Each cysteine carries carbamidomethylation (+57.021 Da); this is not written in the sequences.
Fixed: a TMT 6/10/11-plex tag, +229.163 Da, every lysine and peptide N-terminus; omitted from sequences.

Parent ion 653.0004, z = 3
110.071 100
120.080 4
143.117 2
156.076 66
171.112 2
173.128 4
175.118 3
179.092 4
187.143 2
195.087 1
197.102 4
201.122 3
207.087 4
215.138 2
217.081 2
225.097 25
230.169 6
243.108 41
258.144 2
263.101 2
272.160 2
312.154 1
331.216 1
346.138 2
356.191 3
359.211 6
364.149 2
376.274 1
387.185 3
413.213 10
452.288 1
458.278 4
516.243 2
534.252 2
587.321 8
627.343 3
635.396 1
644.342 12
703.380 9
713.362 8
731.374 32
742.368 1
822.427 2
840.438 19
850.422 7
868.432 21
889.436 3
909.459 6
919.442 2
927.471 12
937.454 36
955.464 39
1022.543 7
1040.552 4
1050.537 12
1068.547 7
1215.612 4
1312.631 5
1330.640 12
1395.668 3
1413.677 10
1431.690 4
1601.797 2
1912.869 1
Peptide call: EVEGSHSIFDTIGISH
Confidence: almost certain, 99%
Next best: n/a
Molecular formula: C83[13C]4H134N21[15N]O29; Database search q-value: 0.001; Protein's organism: Nematostella vectensis; Measured neutral mass: 1955.979 Da
Explained peaks: y1 (156.076); y2 (243.108); y3 (356.191); y4 (413.213); y6 (627.343); y7 (742.368); y8 (889.436); b1 (359.211); b2 (458.278); b3 (587.321); b4 (644.342); b5 (731.374); b6 (868.432); b7 (955.464); b8 (1068.547); b9 (1215.612); b10 (1330.640); b11 (1431.690); b13 (1601.797); y2-18 (225.097); b5-18 (713.362); b6-18 (850.422); b7-18 (937.454); b8-18 (1050.537); b10-18 (1312.631); b11-18 (1413.677); a1 (331.216); a5 (703.380); a6 (840.438); a7 (927.471); a8 (1040.552); internal IG-28 (143.117); internal IG (171.112); internal SI-28 (173.128); internal TI-28 (187.143); internal SI (201.122); internal TI (215.138); internal DT (217.081); internal GIS (258.144); internal FD (263.101); internal TIG (272.160); internal FDT-18 (346.138); internal FDT (364.149); internal DTIG (387.185); imm. H (110.071); imm. F (120.080); cleaved tag (230.169)

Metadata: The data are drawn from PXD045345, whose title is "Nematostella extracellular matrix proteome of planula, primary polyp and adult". Sample organism: Nematostella vectensis. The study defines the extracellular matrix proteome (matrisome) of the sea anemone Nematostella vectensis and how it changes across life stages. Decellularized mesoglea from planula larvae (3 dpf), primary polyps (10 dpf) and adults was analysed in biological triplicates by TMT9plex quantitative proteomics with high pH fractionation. Conditions of this sample: material: decellularized mesoglea (extracellular matrix). Digest: trypsin. The data come from Q Exactive.